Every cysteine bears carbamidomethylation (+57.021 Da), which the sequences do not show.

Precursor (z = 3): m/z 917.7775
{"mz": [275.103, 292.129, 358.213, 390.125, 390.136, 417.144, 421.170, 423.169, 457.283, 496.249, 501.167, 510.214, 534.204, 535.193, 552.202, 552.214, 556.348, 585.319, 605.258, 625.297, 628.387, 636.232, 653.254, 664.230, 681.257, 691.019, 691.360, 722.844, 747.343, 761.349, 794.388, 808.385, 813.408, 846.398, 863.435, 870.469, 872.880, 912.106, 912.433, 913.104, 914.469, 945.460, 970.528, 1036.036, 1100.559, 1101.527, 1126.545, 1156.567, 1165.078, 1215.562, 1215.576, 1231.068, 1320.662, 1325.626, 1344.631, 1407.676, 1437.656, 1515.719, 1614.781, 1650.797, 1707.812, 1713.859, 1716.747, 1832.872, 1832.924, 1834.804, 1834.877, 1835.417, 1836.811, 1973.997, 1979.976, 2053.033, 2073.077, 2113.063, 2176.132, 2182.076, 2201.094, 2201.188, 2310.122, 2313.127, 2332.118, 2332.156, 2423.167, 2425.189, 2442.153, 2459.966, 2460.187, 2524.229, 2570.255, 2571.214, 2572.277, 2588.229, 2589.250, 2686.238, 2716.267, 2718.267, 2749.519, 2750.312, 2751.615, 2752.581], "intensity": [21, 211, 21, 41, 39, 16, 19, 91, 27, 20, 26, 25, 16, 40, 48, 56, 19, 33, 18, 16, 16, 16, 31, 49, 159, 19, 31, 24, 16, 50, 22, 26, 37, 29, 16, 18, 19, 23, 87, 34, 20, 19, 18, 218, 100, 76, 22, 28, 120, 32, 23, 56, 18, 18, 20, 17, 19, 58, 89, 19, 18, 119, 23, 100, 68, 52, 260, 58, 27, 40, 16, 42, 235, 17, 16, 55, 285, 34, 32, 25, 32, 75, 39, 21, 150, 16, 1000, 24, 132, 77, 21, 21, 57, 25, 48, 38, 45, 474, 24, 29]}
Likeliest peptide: YQMEEPFLVVATQNPIEHEGTYR
Certainty: almost certain
PTMs: none
Cleavages seen: 14 of 22
Observed mass: 2750.311 Da
Order taken from the database: F7-L8, T12-Q13, P15-H18, G20-R23
Peaks accounted for: y21 = 2460.187; y18(2+) = 1036.036; b2 = 292.129; b5 = 681.257; y21-H2O = 2442.153; y22-H2O = 2570.255; y20(2+) = 1165.078; y15 = 1713.859; y19(2+) = 1100.559; b3 = 423.169; y14 = 1614.781; y22-NH3 = 2571.214; y9 = 1101.527; y13 = 1515.719; y22 isotope = 2589.250; b4 = 552.214; y19-H2O = 2182.076; b5-NH3 = 664.230; y18-H2O = 2053.033; b4-NH3 = 535.193; y17 = 1973.997; internal MEE = 390.136; y20-NH3(2+) = 1156.567; internal PFLV = 457.283; y12(2+) = 722.844; p-NH3(3+) = 912.106; y10 = 1215.576; internal PFL = 358.213; b2-NH3 = 275.103; y22 = 2588.229; y4 = 496.249; internal PFLVV = 556.348; b14 = 1650.797; y11-H2O = 1325.626; y5 = 625.297; b4-H2O = 534.204

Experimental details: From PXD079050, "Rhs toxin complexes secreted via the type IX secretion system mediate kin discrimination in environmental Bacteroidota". The sample was prepared from Chryseobacterium nematophagum. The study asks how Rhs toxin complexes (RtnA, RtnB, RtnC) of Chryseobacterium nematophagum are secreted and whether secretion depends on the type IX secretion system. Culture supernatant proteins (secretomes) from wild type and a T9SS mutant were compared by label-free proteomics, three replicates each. The sample: material: culture supernatant (secreted proteins); time: overnight culture; extract: TCA precipitation. The proteins underwent trypsin digestion. These spectra were measured on timsTOF HT.